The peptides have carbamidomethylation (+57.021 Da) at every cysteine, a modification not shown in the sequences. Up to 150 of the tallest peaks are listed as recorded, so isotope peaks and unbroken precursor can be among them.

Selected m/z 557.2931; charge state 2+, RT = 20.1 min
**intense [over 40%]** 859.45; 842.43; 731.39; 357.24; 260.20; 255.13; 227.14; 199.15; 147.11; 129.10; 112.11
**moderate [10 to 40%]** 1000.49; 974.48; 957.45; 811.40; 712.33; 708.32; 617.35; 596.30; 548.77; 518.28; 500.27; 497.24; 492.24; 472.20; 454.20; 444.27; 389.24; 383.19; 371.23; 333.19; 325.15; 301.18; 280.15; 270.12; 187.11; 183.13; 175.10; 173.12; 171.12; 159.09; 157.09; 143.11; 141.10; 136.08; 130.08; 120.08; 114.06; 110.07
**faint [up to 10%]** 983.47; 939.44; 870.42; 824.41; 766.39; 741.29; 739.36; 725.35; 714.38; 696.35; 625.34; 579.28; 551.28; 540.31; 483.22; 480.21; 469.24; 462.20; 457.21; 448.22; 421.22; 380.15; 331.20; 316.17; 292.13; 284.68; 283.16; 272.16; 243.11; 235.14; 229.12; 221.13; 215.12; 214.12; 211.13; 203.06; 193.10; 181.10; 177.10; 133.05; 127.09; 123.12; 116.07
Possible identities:
1) [Delta:H(2)C(2)]-IDQNVEELK: probable, 85%
Modifications: an acetaldehyde adduct on the N-terminus
Precursor mass error: +0.3 ppm
Species: Homo sapiens
Neutral mass: 1112.572 Da
Residues whose order the peaks leave open: none
Annotated peaks: 147.11 y_1 | 260.20 y_2 | 389.24 y_3 | 518.28 y_4 | 617.35 y_5 | 731.39 y_6 | 859.45 y_7 | 974.48 y_8 | 255.13 b_2 | 383.19 b_3 | 497.24 b_4 | 596.30 b_5 | 725.35 b_6 | 371.23 y_3-H2O | 500.27 y_4-H2O | 842.43 y_7-NH3 | 421.22 y_7-H2O++ | 957.45 y_8-NH3 | 480.21 b_4-NH3 | 579.28 b_5-NH3 | 708.32 b_6-NH3 | 112.11 a_1 | 227.14 a_2 | 469.24 a_4 | 548.77 prec-NH3++ | 214.12 internal NV | 472.20 internal NVEE

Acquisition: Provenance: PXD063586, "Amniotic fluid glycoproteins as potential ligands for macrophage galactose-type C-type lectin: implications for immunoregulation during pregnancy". Source organism: Homo sapiens. Recorded for this sample: material: amniotic fluid. Enzyme used for proteolysis: trypsin. These spectra were measured on Orbitrap Exploris 480.